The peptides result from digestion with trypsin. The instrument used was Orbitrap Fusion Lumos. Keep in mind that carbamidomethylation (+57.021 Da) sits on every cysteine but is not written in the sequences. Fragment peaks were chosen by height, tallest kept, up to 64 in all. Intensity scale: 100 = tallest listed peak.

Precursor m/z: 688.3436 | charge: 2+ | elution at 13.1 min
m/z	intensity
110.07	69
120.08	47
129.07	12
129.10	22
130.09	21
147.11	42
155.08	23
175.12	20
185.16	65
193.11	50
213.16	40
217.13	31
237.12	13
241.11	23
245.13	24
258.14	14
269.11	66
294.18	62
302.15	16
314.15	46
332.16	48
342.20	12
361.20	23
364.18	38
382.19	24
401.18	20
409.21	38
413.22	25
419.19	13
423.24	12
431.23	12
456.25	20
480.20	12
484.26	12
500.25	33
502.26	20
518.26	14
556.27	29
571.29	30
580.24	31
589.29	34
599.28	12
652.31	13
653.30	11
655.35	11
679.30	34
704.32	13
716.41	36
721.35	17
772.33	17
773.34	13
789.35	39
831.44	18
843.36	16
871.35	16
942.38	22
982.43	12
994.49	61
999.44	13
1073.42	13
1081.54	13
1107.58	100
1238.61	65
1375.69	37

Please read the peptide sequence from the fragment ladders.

The precursor, m/z 688.3436 with charge state 2+, has neutral mass 1374.673 Da.

y ions, from the C-terminus, starting at water plus a proton (19.018):
y1 175.12: +156.10 = R
y2 361.20: +186.08 = W
y 716.41: +355.21 = an open gap
y 831.44: +115.03 = D
y 994.49: +163.05 = Y
y 1107.58: +113.09 = L/I
y 1238.61: +131.03 = M
MH+ - last y ion: 137.07 = H

We read the b series from the N-terminus, starting from a proton (1.007):
b2 269.11: +268.10 = a gap, perhaps H + M
b3 382.19: +113.08 = L/I

That gives HMLYD<gap 355.21>WR; these steps do not settle the rest. Mass does not tell L from I, so L stands for either.

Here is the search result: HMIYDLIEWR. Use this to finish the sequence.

LIE accounts for the 355.21 gap (calc. 355.211).
Whole peptide: calculated 1374.675 Da, measured 1374.673.

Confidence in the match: very high
Interpreted peaks: 1107.58 = y8 | 110.07 = immonium H | 269.11 = b2 | 1238.61 = y9 | 994.49 = y7 | 364.18 = b3-H2O | 716.41 = y5 | 382.19 = b3 | 241.11 = a2 | 361.20 = y2 | 175.12 = y1 | 831.44 = y6 | 342.20 = internal DLI